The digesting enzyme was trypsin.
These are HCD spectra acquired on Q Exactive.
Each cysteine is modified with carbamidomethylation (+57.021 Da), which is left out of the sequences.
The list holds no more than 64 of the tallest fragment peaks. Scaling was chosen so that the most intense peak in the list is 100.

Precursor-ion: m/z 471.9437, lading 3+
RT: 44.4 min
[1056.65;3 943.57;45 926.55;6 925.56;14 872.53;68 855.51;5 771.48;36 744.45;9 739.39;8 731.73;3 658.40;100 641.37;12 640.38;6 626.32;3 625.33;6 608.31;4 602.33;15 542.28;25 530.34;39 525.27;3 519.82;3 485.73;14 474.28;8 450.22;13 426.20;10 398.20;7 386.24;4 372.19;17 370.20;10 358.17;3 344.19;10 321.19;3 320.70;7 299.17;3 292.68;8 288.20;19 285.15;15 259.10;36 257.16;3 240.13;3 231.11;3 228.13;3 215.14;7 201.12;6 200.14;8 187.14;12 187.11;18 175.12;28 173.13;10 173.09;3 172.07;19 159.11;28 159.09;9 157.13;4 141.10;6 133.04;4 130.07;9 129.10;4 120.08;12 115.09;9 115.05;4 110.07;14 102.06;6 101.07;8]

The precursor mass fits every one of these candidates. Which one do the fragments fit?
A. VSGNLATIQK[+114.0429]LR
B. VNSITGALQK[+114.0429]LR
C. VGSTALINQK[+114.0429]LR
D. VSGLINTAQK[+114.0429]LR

Candidate A. b and y ions that find a matching peak: 11 for A, 6 for B, 4 for C and 5 for D.

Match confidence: confident, 99%
Peaks accounted for: 175.12 -> y1, 288.20 -> y2, 530.34 -> y3, 658.40 -> y4, 771.48 -> y5, 386.24 -> y5^2+, 872.53 -> y6, 943.57 -> y7, 1056.65 -> y8, 187.11 -> b2, 358.17 -> b4, 257.16 -> y3-NH3^2+, 641.37 -> y4-NH3, 321.19 -> y4-NH3^2+, 855.51 -> y6-NH3, 925.56 -> y7-H2O, 926.55 -> y7-NH3, 519.82 -> y8-H2O^2+, 525.27 -> b6-NH3, 625.33 -> b7-H2O, 739.39 -> b8-NH3, 159.11 -> a2, 172.07 -> int GN, 173.09 -> int AT, 187.14 -> int TI-CO, 200.14 -> int NL-CO, 215.14 -> int TI, 228.13 -> int NL, 259.10 -> int SGN, 285.15 -> int GNL, 299.17 -> int NLA, 372.19 -> int SGNL, 101.07 -> imm. Q